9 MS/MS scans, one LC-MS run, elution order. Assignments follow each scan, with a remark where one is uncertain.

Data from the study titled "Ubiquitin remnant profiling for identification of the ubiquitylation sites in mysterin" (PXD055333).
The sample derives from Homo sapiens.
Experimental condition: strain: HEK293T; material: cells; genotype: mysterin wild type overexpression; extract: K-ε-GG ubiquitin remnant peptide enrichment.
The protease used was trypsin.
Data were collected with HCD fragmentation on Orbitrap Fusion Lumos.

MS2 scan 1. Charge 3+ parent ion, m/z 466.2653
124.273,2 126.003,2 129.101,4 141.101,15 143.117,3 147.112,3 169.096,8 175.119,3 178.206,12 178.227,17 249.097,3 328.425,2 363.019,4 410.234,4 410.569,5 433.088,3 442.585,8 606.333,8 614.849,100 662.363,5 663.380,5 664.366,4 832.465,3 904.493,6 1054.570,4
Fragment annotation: 175.119 = y1 +R, 904.493 = y7, 614.849 = y10++ +PAR, 410.234 = y10+++, 663.380 = y11++ +P, 442.585 = y11+++, 169.096 = b2 +AP, 606.333 = y10-NH3++, 141.101 = a2, 410.569 = y10+++ isotope
Sequence: APPARPVK(+114.04)GAYR (confidence 90%)

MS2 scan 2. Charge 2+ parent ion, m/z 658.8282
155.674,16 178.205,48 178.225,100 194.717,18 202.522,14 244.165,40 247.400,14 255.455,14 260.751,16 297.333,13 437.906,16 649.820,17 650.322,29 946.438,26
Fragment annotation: 244.165 = y2 +PK, 946.438 = y8, 649.820 = precursor-H2O++, 650.322 = precursor-NH3++
Sequence: QK(+114.04)STYTSYPK (confidence 60%)

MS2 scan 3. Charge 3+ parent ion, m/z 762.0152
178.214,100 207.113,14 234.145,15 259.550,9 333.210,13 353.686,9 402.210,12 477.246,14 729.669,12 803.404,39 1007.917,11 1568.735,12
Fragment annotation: 234.145 = y2 +SK, 333.210 = y3 +V, 353.686 = y6++ +C(+57.02)NV, 803.404 = y7 +P, 402.210 = y7++, 477.246 = b3 +AYK(+114.04), 207.113 = a2
Sequence: AYK(+114.04)TTWGDGGENSPC(+57.02)NVVSK (confidence 90%)

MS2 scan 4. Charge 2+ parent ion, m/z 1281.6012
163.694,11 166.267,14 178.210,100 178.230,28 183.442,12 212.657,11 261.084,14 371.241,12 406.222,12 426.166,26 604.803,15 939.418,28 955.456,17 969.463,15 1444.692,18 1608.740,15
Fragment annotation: 939.418 = y8, 1444.692 = y12, 426.166 = b3 +FYD, 955.456 = b7
Sequence: FYDLSSK(+114.04)YYQTIGNHASYYK (confidence 60%)

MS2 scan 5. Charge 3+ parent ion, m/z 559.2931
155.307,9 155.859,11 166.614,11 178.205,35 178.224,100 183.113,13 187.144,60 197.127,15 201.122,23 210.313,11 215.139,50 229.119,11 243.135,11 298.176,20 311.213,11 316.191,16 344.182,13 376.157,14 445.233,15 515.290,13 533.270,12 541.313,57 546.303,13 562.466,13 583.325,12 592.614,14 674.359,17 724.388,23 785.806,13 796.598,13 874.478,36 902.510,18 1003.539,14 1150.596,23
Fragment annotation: 546.303 = y3 +K(+114.04)ER, 674.359 = y4 +Q, 874.478 = y6 +SL, 1150.596 = y8 +FE, 724.388 = y11++ +PSI, 229.119 = b2 +LD, 201.122 = a2, 298.176 = a3
Sequence: LDPSIFESLQK(+114.04)ER (confidence 90%)

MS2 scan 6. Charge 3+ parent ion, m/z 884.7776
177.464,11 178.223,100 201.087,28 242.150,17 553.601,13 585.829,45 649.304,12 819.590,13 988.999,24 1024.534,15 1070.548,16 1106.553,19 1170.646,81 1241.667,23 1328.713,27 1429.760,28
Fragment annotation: 1170.646 = y10, 585.829 = y10++, 1241.667 = y11 +A, 1328.713 = y12 +S, 1429.760 = y13 +T, 988.999 = y18++, 1070.548 = y19++ +Y, 201.087 = b2 +EA, 242.150 = internal IQ
Sequence: EAIQAYSESLMTSAPK(+114.04)GSVLQEAK (confidence 70%); EAIQAYSESLMTSAPKGSVLQEAK(+114.04) (confidence 15%)

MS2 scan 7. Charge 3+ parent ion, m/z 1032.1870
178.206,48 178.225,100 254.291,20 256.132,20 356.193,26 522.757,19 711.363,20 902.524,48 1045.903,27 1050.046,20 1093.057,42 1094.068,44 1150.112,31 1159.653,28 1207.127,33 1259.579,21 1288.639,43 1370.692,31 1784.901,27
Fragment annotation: 902.524 = y7, 1159.653 = y9 +EK, 1784.901 = y14, 1093.057 = y17++ +SAK(+114.04), 1207.127 = y19++ +DI, 1288.639 = y20++ +Y, 356.193 = b3 +NLQ
Sequence: NLQYYDISAK(+114.04)SNYNFEKPFLWLAR (confidence 90%)

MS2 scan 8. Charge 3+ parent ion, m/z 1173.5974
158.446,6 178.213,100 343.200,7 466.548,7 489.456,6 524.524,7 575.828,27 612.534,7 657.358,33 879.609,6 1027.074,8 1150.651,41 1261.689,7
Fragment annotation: 657.358 = y7, 1150.651 = y12, 575.828 = y12++, 343.200 = b3 +TIQ, 1261.689 = y13-NH3
Sequence: TIQFVDWC(+57.02)PTGFK(+114.04)VGINYQPPTVVPGGDLAK (confidence 60%)

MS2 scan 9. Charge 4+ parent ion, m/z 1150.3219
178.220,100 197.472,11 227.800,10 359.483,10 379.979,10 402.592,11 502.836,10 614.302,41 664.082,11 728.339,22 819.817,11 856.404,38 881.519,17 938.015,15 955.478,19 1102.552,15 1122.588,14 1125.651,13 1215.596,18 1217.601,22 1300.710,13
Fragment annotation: 614.302 = y5, 728.339 = y6 +N, 856.404 = y7 +Q, 955.478 = y8 +V, 1102.552 = y9 +F, 881.519 = b8, 1125.651 = b10 +PF
Sequence: DLGNLVLRPFGLSTENFQIK(+114.04)QDSSTGSYSINFVQNPNNNR (confidence 60%)